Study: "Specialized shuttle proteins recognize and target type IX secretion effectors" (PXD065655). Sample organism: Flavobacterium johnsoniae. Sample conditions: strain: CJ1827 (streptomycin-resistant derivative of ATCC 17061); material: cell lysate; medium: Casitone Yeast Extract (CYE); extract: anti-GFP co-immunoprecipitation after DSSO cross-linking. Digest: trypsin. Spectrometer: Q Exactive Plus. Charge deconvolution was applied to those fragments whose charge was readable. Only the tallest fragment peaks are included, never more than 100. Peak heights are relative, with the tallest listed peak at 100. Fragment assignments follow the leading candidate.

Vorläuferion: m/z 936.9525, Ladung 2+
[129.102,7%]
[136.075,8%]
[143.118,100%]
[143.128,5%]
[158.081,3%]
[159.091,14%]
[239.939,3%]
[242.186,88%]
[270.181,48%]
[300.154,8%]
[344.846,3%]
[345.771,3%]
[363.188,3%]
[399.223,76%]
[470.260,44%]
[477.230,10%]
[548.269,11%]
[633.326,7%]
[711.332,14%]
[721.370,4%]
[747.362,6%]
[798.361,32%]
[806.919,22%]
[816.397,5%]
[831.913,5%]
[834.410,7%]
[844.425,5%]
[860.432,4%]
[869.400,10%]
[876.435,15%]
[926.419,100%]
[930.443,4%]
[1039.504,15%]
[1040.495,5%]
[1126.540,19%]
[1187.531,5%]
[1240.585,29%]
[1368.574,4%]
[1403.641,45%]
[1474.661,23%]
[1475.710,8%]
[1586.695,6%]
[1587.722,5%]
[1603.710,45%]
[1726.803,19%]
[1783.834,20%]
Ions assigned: y3 +TDK (363.188), y4 +N (477.230), y5 +A (548.269), y6 +Y (711.332), y7 +S (798.361), y8 +A (869.400), y9 +G (926.419), y10 +I (1039.504), y11 +S (1126.540), y12 +N (1240.585), y13 +Y (1403.641), y14 +A (1474.661), y15 +E (1603.710), b2 +(+57.02)-IV (270.181), b3 +E (399.223), b4 +A (470.260), b5 +Y (633.326), b6 +N (747.362), b7 +S (834.410), b16 (1726.803), y1-18 (129.102), y15-17 (1586.695), b7-18 (816.397), b8-17 (930.443), a1 (143.118), a2 (242.186), int(VEA) (300.154), imm. Y (136.075)
Putative peptide: (+57.02)-IVEAYNSIGASYANTDK
Probability correct: 0.70
Next best: anything else (0.30)